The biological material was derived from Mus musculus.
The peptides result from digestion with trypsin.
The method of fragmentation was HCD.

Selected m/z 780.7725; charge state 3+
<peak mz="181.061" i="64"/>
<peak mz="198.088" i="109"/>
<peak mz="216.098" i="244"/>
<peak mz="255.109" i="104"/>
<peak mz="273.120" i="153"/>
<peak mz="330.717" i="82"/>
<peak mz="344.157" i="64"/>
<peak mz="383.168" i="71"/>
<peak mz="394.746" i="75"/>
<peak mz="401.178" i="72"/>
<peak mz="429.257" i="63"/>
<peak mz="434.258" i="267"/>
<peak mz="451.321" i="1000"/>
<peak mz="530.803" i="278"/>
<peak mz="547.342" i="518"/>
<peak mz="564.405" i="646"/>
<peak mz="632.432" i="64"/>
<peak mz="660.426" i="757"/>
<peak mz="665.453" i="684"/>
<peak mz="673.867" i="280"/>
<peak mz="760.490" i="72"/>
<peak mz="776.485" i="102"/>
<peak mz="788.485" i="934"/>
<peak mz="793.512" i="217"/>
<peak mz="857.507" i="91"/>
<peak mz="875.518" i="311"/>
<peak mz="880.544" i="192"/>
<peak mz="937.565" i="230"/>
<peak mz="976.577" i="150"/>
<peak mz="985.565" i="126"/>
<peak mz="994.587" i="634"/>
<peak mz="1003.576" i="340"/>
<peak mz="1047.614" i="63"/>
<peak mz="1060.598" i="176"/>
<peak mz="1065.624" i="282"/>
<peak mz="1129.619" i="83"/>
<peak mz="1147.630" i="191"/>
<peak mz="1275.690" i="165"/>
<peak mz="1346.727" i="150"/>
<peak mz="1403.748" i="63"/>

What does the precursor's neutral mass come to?
2339.296 Da, found by subtracting 1.00728 from the m/z and multiplying the difference by 3.

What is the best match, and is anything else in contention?
  [+304.2071]-ELLQSQGSQAGGSQTLK[+304.2071] | 99%

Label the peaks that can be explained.
int. QS-H2O	198.088
int. QS	216.098
int. SQG-H2O	255.109
int. SQG	273.120
int. QSQ	344.157
int. QSQG	401.178
b1	434.258
y1	451.321
b2	547.342
y2	564.405
a3	632.432
b3	660.426
y3	665.453
a4	760.490
y4-NH3	776.485
b4	788.485
y4	793.512
b5-H2O	857.507
b5	875.518
y5	880.544
y6	937.565
y7-H2O	976.577
b6-H2O	985.565
y7	994.587
b6	1003.576
y8-H2O	1047.614
b7	1060.598
y8	1065.624
b8-H2O	1129.619
b8	1147.630
b9	1275.690
b10	1346.727
b11	1403.748

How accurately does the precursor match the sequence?
Expected m/z 780.7720; deviation +0.6 ppm.

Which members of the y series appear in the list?
y1, y2, y3, y4, y5, y6, y7 and y8.

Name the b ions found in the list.
b1, b2, b3, b4, b5, b6, b7, b8, b9, b10 and b11.